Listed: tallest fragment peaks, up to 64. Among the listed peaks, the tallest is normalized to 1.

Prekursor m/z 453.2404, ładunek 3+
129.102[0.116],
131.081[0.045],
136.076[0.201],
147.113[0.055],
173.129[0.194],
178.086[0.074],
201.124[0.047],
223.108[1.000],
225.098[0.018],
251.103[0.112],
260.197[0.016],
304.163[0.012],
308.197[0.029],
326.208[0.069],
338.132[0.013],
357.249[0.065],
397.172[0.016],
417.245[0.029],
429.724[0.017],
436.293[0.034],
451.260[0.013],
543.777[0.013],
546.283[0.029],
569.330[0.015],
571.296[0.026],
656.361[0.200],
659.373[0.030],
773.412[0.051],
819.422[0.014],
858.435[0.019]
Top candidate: SALDIGPSRAENK
Reliability: probable, 90%
Formula: C56H96N18O21; Calculated monoisotopic mass: 1356.6997 Da; Backbone bonds with an ion: 4 of 12; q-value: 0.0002; Protein match: Methylcytosine dioxygenase TET2 (Tet2, Q4JK59); Protein positions: 310-322; Measured neutral mass: 1356.699 Da; Stretches of unproven order: S1-L3, D4-I5, G6-E11
Fragment matches:
129.102[0.116] y1-H2O,
131.081[0.045] y2++,
136.076[0.201] none,
147.113[0.055] y1,
173.129[0.194] none,
178.086[0.074] none,
201.124[0.047] none,
223.108[1.000] none,
225.098[0.018] none,
251.103[0.112] none,
260.197[0.016] none,
304.163[0.012] none,
308.197[0.029] none,
326.208[0.069] none,
338.132[0.013] none,
357.249[0.065] none,
397.172[0.016] none,
417.245[0.029] none,
429.724[0.017] y8++,
436.293[0.034] none,
451.260[0.013] none,
543.777[0.013] y10++,
546.283[0.029] none,
569.330[0.015] none,
571.296[0.026] none,
656.361[0.200] none,
659.373[0.030] none,
773.412[0.051] none,
819.422[0.014] none,
858.435[0.019] y8
Likely co-fragmented peptide: TVEEKNLEIER (3+, m/z 453.91): b2 201.12, y2 304.16, y3 417.25, y4 546.28, y5 659.37, y6 773.41

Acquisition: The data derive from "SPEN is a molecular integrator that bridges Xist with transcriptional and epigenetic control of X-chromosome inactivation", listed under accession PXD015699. Material from Mus musculus was analysed. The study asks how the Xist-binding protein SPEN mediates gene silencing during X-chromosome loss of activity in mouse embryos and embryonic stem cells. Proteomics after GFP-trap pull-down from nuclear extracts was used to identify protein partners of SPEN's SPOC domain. Sample conditions: material: nuclear extract; extract: GFP-trap immunoprecipitate. The enzyme used for digestion was trypsin. MS2 spectra: HCD, acquired on Q Exactive HF-X.